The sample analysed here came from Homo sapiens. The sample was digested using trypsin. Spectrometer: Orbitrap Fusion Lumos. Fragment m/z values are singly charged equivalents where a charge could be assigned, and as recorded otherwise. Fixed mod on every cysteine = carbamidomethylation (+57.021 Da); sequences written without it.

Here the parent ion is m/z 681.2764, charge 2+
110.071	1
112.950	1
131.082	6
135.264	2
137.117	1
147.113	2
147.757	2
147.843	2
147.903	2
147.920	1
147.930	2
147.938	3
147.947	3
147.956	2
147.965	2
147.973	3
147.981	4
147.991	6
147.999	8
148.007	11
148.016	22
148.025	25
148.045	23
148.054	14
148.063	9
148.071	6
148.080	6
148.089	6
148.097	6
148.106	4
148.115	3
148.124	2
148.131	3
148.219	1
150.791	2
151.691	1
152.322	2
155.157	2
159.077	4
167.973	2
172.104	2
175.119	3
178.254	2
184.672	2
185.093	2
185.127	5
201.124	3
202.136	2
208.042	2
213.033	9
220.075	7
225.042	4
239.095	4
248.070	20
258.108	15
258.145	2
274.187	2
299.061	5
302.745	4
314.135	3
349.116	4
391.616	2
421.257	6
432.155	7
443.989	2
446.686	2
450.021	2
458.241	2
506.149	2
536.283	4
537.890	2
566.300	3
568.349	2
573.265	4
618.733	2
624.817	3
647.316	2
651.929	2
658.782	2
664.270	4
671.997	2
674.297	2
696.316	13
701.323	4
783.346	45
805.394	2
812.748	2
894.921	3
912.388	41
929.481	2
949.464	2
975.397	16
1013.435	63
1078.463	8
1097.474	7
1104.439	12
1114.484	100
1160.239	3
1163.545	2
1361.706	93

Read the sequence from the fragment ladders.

Since the precursor at m/z 681.2764 has charge 2+, its neutral mass is 1360.538 Da.

y series from the C-terminal end, starting value H2O + H+ (19.018):
y1 175.119: +156.101 = R
y2 274.187: +99.068 = V
y3 421.257: +147.070 = F
y4 536.283: +115.026 = D
y5 696.316: +160.033 = C(+57.02)
y6 783.346: +87.030 = S
y7 912.388: +129.042 = E
y8 1013.435: +101.047 = T
y9 1114.484: +101.049 = T
How far from the last y ion to MH+? 247.06 = possibly C(+57.02) + S

b ladder, read from the N-terminal end, beginning with a proton (1.007):
b2 248.070: +247.063 = possibly C(+57.02) + S
b3 349.116: +101.046 = T

Combined: [gap 247.063]TTESCDFVR. These steps give only the mass of each gap.

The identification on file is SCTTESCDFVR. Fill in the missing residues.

SC[+57.0215] weighs 247.063, for the gap of 247.063.
The whole peptide comes to 1360.539 Da, against 1360.538 measured.

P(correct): 99%
Peak annotations: 175.119 is y1 +R; 274.187 is y2 +V; 421.257 is y3 +F; 536.283 is y4 +D; 696.316 is y5 +C; 783.346 is y6 +S; 912.388 is y7 +E; 1013.435 is y8 +T; 1114.484 is y9 +T; 248.070 is b2 +SC; 349.116 is b3 +T; 432.155 is b4-H2O; 220.075 is a2